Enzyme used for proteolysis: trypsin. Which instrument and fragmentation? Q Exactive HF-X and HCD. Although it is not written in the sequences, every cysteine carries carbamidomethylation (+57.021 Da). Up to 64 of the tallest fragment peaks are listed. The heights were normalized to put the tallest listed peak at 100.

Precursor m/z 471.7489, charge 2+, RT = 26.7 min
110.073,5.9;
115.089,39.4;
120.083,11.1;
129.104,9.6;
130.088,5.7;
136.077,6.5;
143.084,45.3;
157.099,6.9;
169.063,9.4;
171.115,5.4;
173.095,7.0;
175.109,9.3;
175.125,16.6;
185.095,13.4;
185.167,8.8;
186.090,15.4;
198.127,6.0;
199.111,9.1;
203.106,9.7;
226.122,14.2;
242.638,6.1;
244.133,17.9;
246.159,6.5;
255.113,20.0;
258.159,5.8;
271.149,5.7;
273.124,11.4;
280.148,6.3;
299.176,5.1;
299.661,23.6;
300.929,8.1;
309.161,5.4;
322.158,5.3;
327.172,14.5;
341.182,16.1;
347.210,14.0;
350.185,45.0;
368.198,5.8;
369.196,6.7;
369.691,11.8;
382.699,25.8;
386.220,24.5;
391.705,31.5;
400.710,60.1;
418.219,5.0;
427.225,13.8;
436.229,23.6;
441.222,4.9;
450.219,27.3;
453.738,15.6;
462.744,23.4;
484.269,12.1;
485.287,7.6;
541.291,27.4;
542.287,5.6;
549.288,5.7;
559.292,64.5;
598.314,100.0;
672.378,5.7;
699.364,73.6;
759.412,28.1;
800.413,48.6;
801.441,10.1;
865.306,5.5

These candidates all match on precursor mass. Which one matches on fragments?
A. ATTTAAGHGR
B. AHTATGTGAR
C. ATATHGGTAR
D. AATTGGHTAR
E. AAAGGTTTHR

Best fit: D
Series b and y, matched ions: 3 for A, 2 for B, 9 for C, 14 for D and 4 for E.

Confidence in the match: 99%
Annotation:
598.31 → y6
699.36 → y7
400.71 → y8^2
800.41 → y8
143.08 → b2
350.19 → y7^2
115.09 → a2
391.71 → y8-H2O^2
541.29 → y5
299.66 → y6^2
436.23 → y9^2
462.74 → precursor-H2O^2
244.13 → b3
341.18 → y7-H2O^2
327.17 → b4-H2O
226.12 → b3-H2O
347.21 → y3
427.23 → y9-H2O^2
185.10 → TT-H2O internal
484.27 → y4
203.11 → TT internal
175.11 → TT-CO internal
173.10 → AT internal
246.16 → y2
110.07 → immonium H
271.15 → y5^2